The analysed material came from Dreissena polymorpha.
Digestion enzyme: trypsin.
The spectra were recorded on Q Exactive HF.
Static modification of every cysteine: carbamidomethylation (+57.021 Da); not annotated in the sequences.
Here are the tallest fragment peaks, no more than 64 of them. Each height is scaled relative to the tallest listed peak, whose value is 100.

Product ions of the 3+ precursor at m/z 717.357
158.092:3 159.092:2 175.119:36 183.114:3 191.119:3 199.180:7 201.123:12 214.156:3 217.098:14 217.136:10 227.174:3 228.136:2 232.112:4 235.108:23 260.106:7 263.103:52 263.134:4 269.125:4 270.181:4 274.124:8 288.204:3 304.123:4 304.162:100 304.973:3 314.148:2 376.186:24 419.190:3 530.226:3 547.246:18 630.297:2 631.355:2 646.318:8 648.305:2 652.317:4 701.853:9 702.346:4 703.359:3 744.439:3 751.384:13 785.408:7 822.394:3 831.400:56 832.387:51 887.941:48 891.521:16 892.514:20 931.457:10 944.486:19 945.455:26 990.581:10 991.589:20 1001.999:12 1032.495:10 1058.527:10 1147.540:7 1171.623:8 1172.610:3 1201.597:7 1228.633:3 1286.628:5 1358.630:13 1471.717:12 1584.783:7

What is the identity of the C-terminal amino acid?
Arginine, symbol R.

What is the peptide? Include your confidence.
1. FDILCVVRDTVDAVQDER (prob. 0.99)

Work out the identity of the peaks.
158.092 = y1-NH3+, 175.119 = y1+, 183.114 = internal TV-H2O, 199.180 = internal IL-CO, 201.123 = internal TV, 227.174 = internal IL, 228.136 = internal VQ, 232.112 = internal CV-CO, 235.108 = a2+, 260.106 = internal CV, 263.103 = b2+, 274.124 = y4++, 304.162 = y2+, 376.186 = b3+, 419.190 = y3+, 530.226 = y4-NH3+, 547.246 = y4+, 646.318 = y5+, 652.317 = y11++, 701.853 = y12++, 751.384 = y13++, 822.394 = y14-H2O++, 831.400 = y14++, 832.387 = y7+, 887.941 = y15++, 931.457 = y8+, 944.486 = y16++, 1001.999 = y17++, 1032.495 = y9+, 1201.597 = b10-H2O+

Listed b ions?
b2 and b3.

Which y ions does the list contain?
y1, y2, y3, y4, y5, y7, y8, y9, y11, y12, y13, y14, y15, y16 and y17.

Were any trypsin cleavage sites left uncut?
The enzyme failed to cut after R8, giving a count of 1.